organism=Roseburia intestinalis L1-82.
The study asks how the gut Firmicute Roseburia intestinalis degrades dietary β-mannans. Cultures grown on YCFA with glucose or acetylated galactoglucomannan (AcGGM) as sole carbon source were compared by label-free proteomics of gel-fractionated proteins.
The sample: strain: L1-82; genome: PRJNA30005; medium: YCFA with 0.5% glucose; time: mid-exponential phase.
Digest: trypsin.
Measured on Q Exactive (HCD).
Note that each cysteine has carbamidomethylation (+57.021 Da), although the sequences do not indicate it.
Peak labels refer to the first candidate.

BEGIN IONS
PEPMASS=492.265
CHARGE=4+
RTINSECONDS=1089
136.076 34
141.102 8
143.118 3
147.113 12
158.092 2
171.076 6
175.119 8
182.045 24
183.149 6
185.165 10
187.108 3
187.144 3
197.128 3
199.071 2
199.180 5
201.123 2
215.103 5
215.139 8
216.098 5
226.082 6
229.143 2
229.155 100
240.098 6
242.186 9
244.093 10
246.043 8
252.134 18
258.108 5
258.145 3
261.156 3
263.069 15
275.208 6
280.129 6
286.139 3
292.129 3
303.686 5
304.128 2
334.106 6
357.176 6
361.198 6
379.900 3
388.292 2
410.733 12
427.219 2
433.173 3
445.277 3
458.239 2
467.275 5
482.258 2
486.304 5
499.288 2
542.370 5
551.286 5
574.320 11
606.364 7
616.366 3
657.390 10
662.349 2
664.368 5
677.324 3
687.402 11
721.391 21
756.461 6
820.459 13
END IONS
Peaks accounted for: 147.11 is y1+ +K; 275.21 is y2+ +K; 388.29 is y3+ +I; 606.36 is y5+ +AM(ox); 303.69 is y5++; 721.39 is y6+ +D; 361.20 is y6++; 820.46 is y7+ +V; 410.73 is y7++; 467.28 is y8++ +I; 242.19 is b2+ +LK; 499.29 is b4+ +EQ; 662.35 is b5+ +Y; 657.39 is y6-CH4SO+; 756.46 is y7-CH4SO+; 482.26 is b4-NH3+; 286.14 is int VDA; 334.11 is int DAM(ox); 357.18 is int NEI; 433.17 is int VDAM(ox); 136.08 is imm(Y)
Candidate sequences: {"LKEQYQNEIVDAM(ox)IKK": "99%"}
Elemental formula: C86H144N22O28S
Cleavages seen: 10 of 15
Protein match: Large ribosomal subunit protein uL5 (rplE, C7GCZ3)
Protein's organism: Roseburia intestinalis
Stretches of unproven order: L1-K2, E3-Q4, Q6-E8, A12-M13